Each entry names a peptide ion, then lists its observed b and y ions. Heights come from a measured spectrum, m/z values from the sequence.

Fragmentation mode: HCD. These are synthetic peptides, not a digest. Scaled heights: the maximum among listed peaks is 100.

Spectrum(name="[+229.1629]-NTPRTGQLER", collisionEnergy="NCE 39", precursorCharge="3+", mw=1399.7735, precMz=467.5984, mz_array=np.array([175.119, 304.162, 344.213, 349.711, 428.746, 445.261, 478.767, 492.775, 529.291, 545.304, 549.317, 602.326, 613.838, 703.373]), intensity_array=np.array([100.0, 7.0, 20.0, 5.0, 4.0, 30.0, 18.0, 18.0, 6.0, 5.0, 5.0, 18.0, 5.0, 21.0]), assignment=["y1+", "y2+", "b1+", "b4++", "b6++", "b2+", "y8++", "b7++", "y9++", "y4+", "b8++", "y5+", "b9++", "y6+"])

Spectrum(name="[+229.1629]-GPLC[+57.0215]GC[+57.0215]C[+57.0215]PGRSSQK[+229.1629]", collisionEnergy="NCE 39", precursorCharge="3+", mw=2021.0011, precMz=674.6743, mz_array=np.array([287.192, 376.276, 384.244, 417.753, 494.790, 497.328, 504.334, 574.806, 591.366, 654.821, 657.359, 672.812, 678.398, 683.332, 714.381, 716.328, 759.844, 763.347, 819.889, 823.874, 834.500, 868.416, 874.411, 988.574, 1034.442, 1188.516, 1365.656]), intensity_array=np.array([100.0, 78.0, 13.0, 6.0, 44.0, 70.0, 30.0, 16.0, 43.0, 4.0, 46.0, 29.0, 95.0, 32.0, 38.0, 4.0, 7.0, 38.0, 11.0, 9.0, 3.0, 60.0, 33.0, 13.0, 28.0, 5.0, 6.0]), assignment=["b1+", "y1+", "b2+", "y5++", "y7++", "b3+", "y2+", "y8++", "y3+", "y9++", "b4+", "b10++", "y4+", "y10++", "b5+", "b11++", "b12++", "y11++", "y12++", "b13++", "y5+", "y13++", "b6+", "y7+", "b7+", "b9+", "y10+"])

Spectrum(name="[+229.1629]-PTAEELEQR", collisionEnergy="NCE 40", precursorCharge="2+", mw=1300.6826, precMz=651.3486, mz_array=np.array([175.119, 303.178, 428.271, 432.220, 499.308, 545.304, 628.350, 674.347, 757.393, 803.389, 870.477, 874.427, 975.474, 999.520, 1127.578]), intensity_array=np.array([83.0, 100.0, 16.0, 5.0, 17.0, 21.0, 31.0, 13.0, 62.0, 5.0, 21.0, 10.0, 10.0, 21.0, 13.0]), assignment=["y1+", "y2+", "b2+", "y3+", "b3+", "y4+", "b4+", "y5+", "b5+", "y6+", "b6+", "y7+", "y8+", "b7+", "b8+"])

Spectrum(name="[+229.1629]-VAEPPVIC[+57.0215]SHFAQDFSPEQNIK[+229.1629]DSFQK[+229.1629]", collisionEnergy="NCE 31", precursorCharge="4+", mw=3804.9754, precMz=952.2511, mz_array=np.array([329.239, 376.276, 400.276, 504.334, 529.318, 605.863, 626.371, 660.353, 662.405, 719.427, 733.887, 738.435, 769.405, 783.456, 822.492, 833.435, 853.462, 875.455, 890.948, 896.504, 904.466, 935.576, 940.020, 957.809, 964.482, 985.181, 995.504, 1007.998, 1013.554, 1023.523, 1071.068, 1093.229, 1095.607, 1135.097, 1159.922, 1170.615, 1182.639, 1210.720, 1244.150, 1312.679, 1356.195]), intensity_array=np.array([11.1, 20.8, 6.9, 4.2, 37.5, 8.3, 5.6, 47.2, 6.9, 5.6, 59.7, 20.8, 44.4, 8.3, 26.4, 23.6, 8.3, 12.5, 43.1, 59.7, 15.3, 16.7, 31.9, 11.1, 18.1, 6.9, 6.9, 19.4, 56.9, 11.1, 38.9, 26.4, 11.1, 38.9, 8.3, 100.0, 22.2, 5.6, 54.2, 11.1, 6.9]), assignment=["b1+", "y1+", "b2+", "y2+", "b3+", "y6++", "b4+", "b10++", "y7++", "y8++", "b11++", "y4+", "b12++", "y9++", "b6+", "b13++", "y5+", "y18+++", "b14++", "y11++", "y19+++", "b7+", "y12++", "y20+++", "b15++", "b22+++", "y21+++", "b16++", "y13++", "b23+++", "y14++", "y24+++", "b8+", "y15++", "y26+++", "y16++", "b9+", "y6+", "y17++", "y18++", "y19++"])

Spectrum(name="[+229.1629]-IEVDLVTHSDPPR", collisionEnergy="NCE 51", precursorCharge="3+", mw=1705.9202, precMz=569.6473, mz_array=np.array([175.119, 272.172, 343.254, 369.224, 472.297, 571.365, 686.392, 799.476, 898.545]), intensity_array=np.array([70.0, 15.0, 24.0, 79.0, 50.0, 14.0, 100.0, 9.0, 1.0]), assignment=["y1+", "y2+", "b1+", "y3+", "b2+", "b3+", "b4+", "b5+", "b6+"])

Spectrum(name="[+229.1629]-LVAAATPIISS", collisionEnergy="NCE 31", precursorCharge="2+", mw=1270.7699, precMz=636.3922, mz_array=np.array([106.050, 193.082, 306.166, 343.254, 442.323, 513.360, 516.303, 584.397, 655.434, 756.482, 853.534, 966.619, 1079.703]), intensity_array=np.array([2.0, 18.0, 8.0, 5.0, 7.0, 8.0, 11.0, 17.0, 35.0, 100.0, 1.0, 54.0, 4.0]), assignment=["y1+", "y2+", "y3+", "b1+", "b2+", "b3+", "y5+", "b4+", "b5+", "b6+", "b7+", "b8+", "b9+"])

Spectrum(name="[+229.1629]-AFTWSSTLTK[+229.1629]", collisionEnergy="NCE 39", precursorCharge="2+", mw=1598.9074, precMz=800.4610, mz_array=np.array([301.207, 376.276, 448.276, 477.323, 549.323, 590.407, 691.455, 735.403, 778.487, 822.435, 865.519, 909.467, 1010.514, 1051.599, 1123.599, 1152.646, 1224.646, 1299.715]), intensity_array=np.array([100.0, 66.0, 74.0, 64.0, 72.0, 33.0, 21.0, 28.0, 45.0, 28.0, 49.0, 16.0, 21.0, 29.0, 12.0, 21.0, 8.0, 14.0]), assignment=["b1+", "y1+", "b2+", "y2+", "b3+", "y3+", "y4+", "b4+", "y5+", "b5+", "y6+", "b6+", "b7+", "y7+", "b8+", "y8+", "b9+", "y9+"])

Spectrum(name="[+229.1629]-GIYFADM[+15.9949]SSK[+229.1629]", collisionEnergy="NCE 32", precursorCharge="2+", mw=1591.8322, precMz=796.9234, mz_array=np.array([287.192, 376.276, 400.276, 463.308, 550.340, 563.339, 697.375, 710.407, 781.445, 812.402, 883.439, 896.472, 1030.508, 1043.507, 1193.571, 1217.571, 1306.655]), intensity_array=np.array([36.0, 31.0, 70.0, 36.0, 30.0, 63.0, 25.0, 42.0, 29.0, 8.0, 13.0, 100.0, 10.0, 3.0, 12.0, 4.0, 2.0]), assignment=["b1+", "y1+", "b2+", "y2+", "y3+", "b3+", "y4+", "b4+", "b5+", "y5+", "y6+", "b6+", "y7+", "b7+", "y8+", "b9+", "y9+"])

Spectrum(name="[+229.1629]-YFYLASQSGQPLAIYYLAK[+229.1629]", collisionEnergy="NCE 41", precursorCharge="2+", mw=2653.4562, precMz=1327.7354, mz_array=np.array([376.276, 393.234, 447.313, 540.302, 560.397, 703.365, 723.460, 816.449, 886.524, 887.486, 974.518, 999.608, 1070.645, 1102.577, 1189.609, 1246.631, 1280.782, 1374.689]), intensity_array=np.array([49.0, 91.0, 39.0, 100.0, 26.0, 95.0, 19.0, 59.0, 25.0, 47.0, 13.0, 5.0, 7.0, 8.0, 5.0, 4.0, 7.0, 10.0]), assignment=["y1+", "b1+", "y2+", "b2+", "y3+", "b3+", "y4+", "b4+", "y5+", "b5+", "b6+", "y6+", "y7+", "b7+", "b8+", "b9+", "y9+", "b10+"])

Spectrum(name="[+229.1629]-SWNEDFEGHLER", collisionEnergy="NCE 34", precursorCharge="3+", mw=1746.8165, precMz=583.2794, mz_array=np.array([175.119, 277.656, 304.162, 306.167, 317.202, 370.688, 417.246, 444.222, 501.736, 503.282, 554.305, 566.257, 611.326, 617.324, 666.296, 740.369, 746.367, 787.360, 861.394, 887.437, 1002.464, 1008.462, 1131.506, 1137.505, 1194.526]), intensity_array=np.array([26.0, 29.0, 17.0, 31.0, 16.0, 11.0, 36.0, 24.0, 7.0, 24.0, 24.0, 3.0, 100.0, 52.0, 6.0, 47.0, 20.0, 2.0, 73.0, 24.0, 12.0, 10.0, 2.0, 5.0, 6.0]), assignment=["y1+", "y4++", "y2+", "y5++", "b1+", "y6++", "y3+", "y7++", "y8++", "b2+", "y4+", "y9++", "y5+", "b3+", "b9++", "y6+", "b4+", "b11++", "b5+", "y7+", "y8+", "b6+", "y9+", "b7+", "b8+"])